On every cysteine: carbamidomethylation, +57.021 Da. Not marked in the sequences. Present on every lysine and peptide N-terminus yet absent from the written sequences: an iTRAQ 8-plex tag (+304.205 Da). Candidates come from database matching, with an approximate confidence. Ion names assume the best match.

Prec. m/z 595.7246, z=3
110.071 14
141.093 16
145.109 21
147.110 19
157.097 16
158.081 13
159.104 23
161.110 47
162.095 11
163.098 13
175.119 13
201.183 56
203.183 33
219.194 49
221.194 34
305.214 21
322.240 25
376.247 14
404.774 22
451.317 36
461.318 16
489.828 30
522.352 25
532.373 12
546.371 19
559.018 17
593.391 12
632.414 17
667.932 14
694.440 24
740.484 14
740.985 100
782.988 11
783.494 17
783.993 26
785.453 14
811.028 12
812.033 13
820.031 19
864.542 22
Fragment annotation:
| m/z | ion |
|---|---|
| 451.317 | y_1 |
| 522.352 | y_2 |
| 593.391 | y_3 |
| 694.440 | y_4 |
| 864.542 | y_6 |
| 376.247 | b_1 |
| 404.774 | b_2^2+ |
| 461.318 | b_3^2+ |
| 489.828 | b_4^2+ |
| 546.371 | b_5^2+ |
| 632.414 | b_7^2+ |
| 667.932 | b_8^2+ |
| 305.214 | cleaved tag |
Proposed peptides: {"AKLGLTAAK": 0.99}
Modifications: only the fixed ones; Chemical formula: C60[13C]21H145N20[15N]3O20; Calculated mass: 1784.1652 Da; Backbone bonds with an ion: 8 of 8; Observed mass: 1784.152 Da; Order taken from the database: none

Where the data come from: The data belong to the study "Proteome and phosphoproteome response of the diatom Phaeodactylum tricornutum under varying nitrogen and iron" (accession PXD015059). The specimen is from Phaeodactylum tricornutum. The data come from LTQ Orbitrap Velos.